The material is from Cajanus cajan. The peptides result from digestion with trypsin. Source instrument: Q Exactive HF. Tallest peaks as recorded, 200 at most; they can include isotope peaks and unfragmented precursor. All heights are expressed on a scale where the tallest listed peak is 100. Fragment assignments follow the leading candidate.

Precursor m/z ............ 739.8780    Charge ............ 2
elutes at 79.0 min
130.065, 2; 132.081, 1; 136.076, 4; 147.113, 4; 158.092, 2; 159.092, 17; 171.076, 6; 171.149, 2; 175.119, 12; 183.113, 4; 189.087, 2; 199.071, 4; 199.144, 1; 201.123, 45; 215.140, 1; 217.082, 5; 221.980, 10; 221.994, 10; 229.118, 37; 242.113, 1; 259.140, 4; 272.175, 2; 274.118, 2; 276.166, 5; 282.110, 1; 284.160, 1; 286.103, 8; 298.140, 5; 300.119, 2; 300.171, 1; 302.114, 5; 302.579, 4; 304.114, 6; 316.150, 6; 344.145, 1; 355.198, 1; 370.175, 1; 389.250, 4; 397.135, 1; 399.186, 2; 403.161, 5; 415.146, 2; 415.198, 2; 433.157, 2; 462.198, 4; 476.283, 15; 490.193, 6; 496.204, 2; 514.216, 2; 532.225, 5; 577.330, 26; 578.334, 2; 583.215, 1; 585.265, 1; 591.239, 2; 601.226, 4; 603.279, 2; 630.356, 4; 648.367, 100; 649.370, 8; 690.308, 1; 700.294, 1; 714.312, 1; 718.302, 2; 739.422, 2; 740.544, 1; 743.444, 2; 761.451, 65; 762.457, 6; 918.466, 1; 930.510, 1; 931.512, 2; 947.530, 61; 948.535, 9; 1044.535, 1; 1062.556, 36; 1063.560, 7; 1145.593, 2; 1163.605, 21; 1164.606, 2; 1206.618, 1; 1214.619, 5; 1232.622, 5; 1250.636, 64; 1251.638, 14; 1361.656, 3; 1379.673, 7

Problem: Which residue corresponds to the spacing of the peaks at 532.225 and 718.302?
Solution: It works out to 186.077, which fits tryptophan (W) (residue mass 186.079).

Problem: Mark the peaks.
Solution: 175.12 is y1, 276.17 is y2, 389.25 is y3, 476.28 is y4, 577.33 is y5, 648.37 is y6, 761.45 is y7, 947.53 is y8, 1062.56 is y9, 1163.61 is y10, 1250.64 is y11, 1379.67 is y12, 229.12 is b2, 316.15 is b3, 532.23 is b5, 718.30 is b6, 158.09 is y1-NH3, 259.14 is y2-NH3, 630.36 is y6-H2O, 743.44 is y7-H2O, 930.51 is y8-NH3, 1145.59 is y10-H2O, 1232.62 is y11-H2O, 298.14 is b3-H2O, 399.19 is b4-H2O, 514.22 is b5-H2O, 700.29 is b6-H2O, 201.12 is a2, 690.31 is a6, 171.08 is internal-ST-H2O, 189.09 is internal-ST, 199.07 is internal-ES-H2O, 215.14 is internal-LT, 217.08 is internal-ES, 272.18 is internal-WI-CO, 274.12 is internal-DW-CO, 286.10 is internal-STD-H2O, 300.17 is internal-WI, 302.11 is internal-DW, 304.11 is internal-STD, 403.16 is internal-TDW, 415.20 is internal-DWI, 433.16 is internal-ESTD, 490.19 is internal-STDW, 159.09 is W immonium, 578.33 is y5 isotope, 649.37 is y6 isotope, 762.46 is y7 isotope, 948.54 is y8 isotope, 1063.56 is y9 isotope, 1164.61 is y10 isotope, 1251.64 is y11 isotope

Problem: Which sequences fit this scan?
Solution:
1. VESTDWIATSLTR [very high]

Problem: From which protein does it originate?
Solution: peptidylprolyl isomerase (KK1_023803, A0A151TK87), residues 80 to 92.

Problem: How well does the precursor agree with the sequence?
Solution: Theoretical m/z = 739.8779, thus error = +0.1 ppm.

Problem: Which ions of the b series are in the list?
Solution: b2, b3, b5 and b6.